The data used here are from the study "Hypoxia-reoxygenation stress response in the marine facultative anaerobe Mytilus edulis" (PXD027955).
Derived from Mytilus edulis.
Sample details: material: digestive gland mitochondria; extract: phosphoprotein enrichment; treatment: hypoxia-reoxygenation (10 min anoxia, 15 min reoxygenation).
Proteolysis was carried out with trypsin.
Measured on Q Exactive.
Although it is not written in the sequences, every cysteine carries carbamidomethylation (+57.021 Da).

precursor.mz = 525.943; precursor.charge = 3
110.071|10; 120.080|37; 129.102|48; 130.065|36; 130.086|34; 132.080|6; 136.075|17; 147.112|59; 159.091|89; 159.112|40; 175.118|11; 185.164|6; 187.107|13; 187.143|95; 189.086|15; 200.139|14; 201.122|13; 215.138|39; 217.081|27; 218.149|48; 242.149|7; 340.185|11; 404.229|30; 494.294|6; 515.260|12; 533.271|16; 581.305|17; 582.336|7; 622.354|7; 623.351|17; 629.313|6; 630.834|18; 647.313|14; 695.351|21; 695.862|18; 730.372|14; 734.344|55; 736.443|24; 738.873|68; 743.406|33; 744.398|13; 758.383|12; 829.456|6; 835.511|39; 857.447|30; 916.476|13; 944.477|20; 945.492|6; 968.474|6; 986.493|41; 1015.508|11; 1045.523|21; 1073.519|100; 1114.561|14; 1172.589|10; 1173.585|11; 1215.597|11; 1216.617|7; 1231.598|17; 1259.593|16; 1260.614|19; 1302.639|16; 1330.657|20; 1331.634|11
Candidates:
* VSEVFRDPLEWAK (confidence 0.99)
Modifications: none
Elemental formula: C73H110N18O21
Theoretical neutral mass: 1574.8093 Da
Matched intensity: 41%
Bonds covered: 9 of 12
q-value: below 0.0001
Neutral mass: 1574.807 Da
Residues the ladder does not order: F5-D7, P8-L9
Assigned peaks:
| m/z | ion |
|---|---|
| 147.112 | y1 |
| 218.149 | y2 |
| 404.229 | y3 |
| 533.271 | y4 |
| 743.406 | y6 |
| 581.305 | y9 2+ |
| 630.834 | y10 2+ |
| 738.873 | y12 2+ |
| 187.107 | b2 |
| 1172.589 | b10 |
| 129.102 | y1-H2O |
| 130.086 | y1-NH3 |
| 200.139 | y2-H2O |
| 201.122 | y2-NH3 |
| 515.260 | y4-H2O |
| 159.112 | a2 |
| 340.185 | internal PLE |
| 120.080 | immonium F |
| 159.091 | immonium W |
| 1173.585 | b10 13C |